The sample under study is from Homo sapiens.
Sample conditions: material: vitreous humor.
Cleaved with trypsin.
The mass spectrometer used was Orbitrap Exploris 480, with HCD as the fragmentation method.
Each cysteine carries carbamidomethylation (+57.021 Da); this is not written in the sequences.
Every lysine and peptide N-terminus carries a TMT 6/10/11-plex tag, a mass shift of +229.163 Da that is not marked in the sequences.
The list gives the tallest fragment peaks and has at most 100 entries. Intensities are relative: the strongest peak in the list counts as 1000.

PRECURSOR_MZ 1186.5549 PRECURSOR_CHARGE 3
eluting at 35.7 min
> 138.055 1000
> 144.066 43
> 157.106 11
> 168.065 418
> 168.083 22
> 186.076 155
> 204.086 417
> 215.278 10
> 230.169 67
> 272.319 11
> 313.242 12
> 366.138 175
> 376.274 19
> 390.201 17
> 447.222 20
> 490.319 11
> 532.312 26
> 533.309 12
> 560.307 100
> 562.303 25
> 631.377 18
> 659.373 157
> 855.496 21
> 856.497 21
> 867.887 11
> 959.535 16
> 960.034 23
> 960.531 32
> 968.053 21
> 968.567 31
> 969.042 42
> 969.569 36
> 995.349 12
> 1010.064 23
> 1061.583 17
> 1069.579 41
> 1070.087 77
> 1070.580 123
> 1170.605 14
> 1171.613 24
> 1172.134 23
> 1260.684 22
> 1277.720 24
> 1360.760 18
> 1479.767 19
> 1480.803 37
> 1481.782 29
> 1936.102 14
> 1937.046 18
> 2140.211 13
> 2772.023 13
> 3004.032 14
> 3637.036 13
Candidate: no reliable match
Neutral mass: 3556.643 Da